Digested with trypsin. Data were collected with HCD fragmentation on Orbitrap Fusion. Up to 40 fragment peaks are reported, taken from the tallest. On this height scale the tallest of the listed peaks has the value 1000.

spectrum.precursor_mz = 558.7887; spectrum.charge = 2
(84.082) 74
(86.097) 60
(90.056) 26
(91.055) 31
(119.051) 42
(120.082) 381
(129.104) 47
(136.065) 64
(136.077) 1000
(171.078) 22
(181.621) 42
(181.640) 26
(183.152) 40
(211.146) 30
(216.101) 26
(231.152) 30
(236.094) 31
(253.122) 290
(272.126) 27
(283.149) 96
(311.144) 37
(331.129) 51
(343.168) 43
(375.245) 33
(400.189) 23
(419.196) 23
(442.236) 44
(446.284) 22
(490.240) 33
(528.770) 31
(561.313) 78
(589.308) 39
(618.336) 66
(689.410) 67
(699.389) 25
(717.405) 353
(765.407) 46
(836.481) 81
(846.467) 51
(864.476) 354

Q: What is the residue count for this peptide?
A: 10 residues in total.

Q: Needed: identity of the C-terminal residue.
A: Alanine, i.e. A.

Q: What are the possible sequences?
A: KFVADGVFYA [0.99]

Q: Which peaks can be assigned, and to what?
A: {"y1": 90.056, "y2": 253.122, "y3": 400.189, "b3": 375.245, "b4": 446.284, "b5": 561.313, "b6": 618.336, "b7": 717.405, "b8": 864.476, "b7-H2O": 699.389, "b8-H2O": 846.467, "a7": 689.410, "a8": 836.481, "internal DGV": 272.126, "internal FY-CO": 283.149, "internal FY": 311.144, "internal VADG": 343.168, "internal DGVF": 419.196, "Imm-K-NH3": 84.082, "Imm-F": 120.082, "Imm-Y": 136.077}

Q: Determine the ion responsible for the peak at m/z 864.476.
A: Peak m/z 864.476 -> b8: the first 8 residues (KFVADGVF), charge 1+.